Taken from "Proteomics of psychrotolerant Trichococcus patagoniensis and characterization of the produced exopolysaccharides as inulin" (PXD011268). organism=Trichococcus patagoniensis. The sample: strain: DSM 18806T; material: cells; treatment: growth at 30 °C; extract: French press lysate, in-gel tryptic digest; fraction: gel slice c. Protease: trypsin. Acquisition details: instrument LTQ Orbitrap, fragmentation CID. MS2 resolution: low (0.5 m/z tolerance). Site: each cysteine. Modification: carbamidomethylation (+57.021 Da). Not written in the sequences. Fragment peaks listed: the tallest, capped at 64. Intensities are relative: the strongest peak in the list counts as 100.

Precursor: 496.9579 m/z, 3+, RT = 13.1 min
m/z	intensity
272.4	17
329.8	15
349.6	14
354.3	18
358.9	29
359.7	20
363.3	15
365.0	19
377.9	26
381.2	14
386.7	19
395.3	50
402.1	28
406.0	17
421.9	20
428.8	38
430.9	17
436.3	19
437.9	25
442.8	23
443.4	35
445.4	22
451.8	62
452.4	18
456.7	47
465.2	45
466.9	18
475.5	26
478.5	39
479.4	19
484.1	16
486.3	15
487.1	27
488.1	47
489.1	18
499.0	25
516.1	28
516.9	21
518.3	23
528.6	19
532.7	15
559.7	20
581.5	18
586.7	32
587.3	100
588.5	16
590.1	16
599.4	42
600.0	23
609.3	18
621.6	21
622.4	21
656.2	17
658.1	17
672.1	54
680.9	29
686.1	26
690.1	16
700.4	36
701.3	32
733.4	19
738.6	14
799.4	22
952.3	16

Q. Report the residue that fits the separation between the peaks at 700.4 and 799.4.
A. Observed difference: 99.0. Matching residue: valine (V). Residue mass: 99.1.

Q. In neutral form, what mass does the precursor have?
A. Subtract 1.00728 from the m/z and multiply the result by 3: 1487.852 Da.

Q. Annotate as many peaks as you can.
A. 445.4 y4; 516.1 y5 +A; 587.3 y6 +A; 700.4 y7 +L; 799.4 y8 +V; 680.9 y13++; 272.4 b5++; 395.3 b7++ +M(ox)V; 451.8 b8++ +L; 586.7 b11++ +AAQ; 622.4 b12++ +A; 672.1 b13++ +V; 588.5 y6 isotope

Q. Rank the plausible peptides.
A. KKQASM(ox)VLAAQAVK
Estimated confidence: secure